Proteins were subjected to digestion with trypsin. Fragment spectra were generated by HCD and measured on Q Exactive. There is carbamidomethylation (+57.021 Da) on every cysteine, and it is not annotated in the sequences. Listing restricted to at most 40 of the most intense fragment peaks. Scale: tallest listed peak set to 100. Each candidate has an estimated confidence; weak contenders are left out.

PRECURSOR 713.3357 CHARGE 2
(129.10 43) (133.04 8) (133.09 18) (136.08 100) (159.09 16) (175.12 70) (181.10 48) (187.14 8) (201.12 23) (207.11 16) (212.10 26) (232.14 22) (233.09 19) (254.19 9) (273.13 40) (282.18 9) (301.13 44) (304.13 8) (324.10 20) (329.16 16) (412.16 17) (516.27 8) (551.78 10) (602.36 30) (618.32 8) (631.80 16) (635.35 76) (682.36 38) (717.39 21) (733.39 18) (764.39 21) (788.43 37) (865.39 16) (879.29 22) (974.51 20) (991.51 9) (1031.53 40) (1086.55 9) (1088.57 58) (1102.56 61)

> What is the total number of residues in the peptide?
Peptide length = 12 residues.

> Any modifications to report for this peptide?
Yes, modified as follows: deamidation on Q10.

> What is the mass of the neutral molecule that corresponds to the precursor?
That works out to 1424.657 Da: (m/z − 1.00728) × 2.

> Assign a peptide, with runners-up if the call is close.
YCAGWADKIQ(deam)GR
Confidence: 98%

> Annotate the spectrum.
175.12 = y1, 232.14 = y2, 602.36 = y5, 717.39 = y6, 788.43 = y7, 974.51 = y8, 1031.53 = y9, 516.27 = y9++, 1102.56 = y10, 551.78 = y10++, 631.80 = y11++, 324.10 = b2, 133.04 = immonium C(cam), 136.08 = immonium Y, 159.09 = immonium W

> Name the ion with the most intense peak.
Ion immonium Y is the peak at m/z 136.08: the immonium ion of tyrosine.

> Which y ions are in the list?
y1, y2, y5, y6, y7, y8, y9, y10 and y11.

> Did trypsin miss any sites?
Count: 1. Location: after K8.

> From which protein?
Aldehyde dehydrogenase 1A1 (ALDH1A1, P00352), residues 132 to 143.